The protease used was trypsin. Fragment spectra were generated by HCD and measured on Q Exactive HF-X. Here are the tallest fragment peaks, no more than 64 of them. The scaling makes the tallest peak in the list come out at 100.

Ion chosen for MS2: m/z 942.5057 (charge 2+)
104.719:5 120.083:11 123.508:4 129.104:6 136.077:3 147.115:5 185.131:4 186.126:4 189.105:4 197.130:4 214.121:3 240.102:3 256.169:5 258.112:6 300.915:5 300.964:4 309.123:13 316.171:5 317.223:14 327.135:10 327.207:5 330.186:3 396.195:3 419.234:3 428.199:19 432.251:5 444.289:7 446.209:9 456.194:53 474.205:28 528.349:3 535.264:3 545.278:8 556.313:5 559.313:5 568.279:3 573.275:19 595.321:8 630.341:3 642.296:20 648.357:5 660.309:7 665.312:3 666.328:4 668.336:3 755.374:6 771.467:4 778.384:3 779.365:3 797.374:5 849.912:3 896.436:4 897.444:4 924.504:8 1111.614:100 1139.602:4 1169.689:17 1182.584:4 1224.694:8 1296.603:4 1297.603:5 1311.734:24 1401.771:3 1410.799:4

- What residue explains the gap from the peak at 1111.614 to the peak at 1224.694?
  The step is 113.080; leucine or isoleucine (L/I) has residue mass 113.084 and matches it.

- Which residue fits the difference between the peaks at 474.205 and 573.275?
  The observed gap, 99.070, agrees with the residue mass of valine (V), 99.068.

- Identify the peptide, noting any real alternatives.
  * [-17.0265]-QGASFVSIPQDVIDSPIK (99%)

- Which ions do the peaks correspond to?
  y1	147.115
y4	444.289
y5	559.313
y7	771.467
y10	1111.614
y10^2	556.313
y11	1224.694
y12	1311.734
y13	1410.799
b3	240.102
b4	327.135
b5	474.205
b6	573.275
b7	660.309
y1-18	129.104
b4-18	309.123
b5-18	456.194
b7-18	642.296
b8-18	755.374
a5	446.209
a6	545.278
int. PQDVID	668.336
Imm-F	120.083

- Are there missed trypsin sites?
  None present.

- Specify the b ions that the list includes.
  b3, b4, b5, b6 and b7.

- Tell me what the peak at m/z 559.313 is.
  The peak at m/z 559.313 comes from y5, that is, the last 5 residues (DSPIK), charge 1+.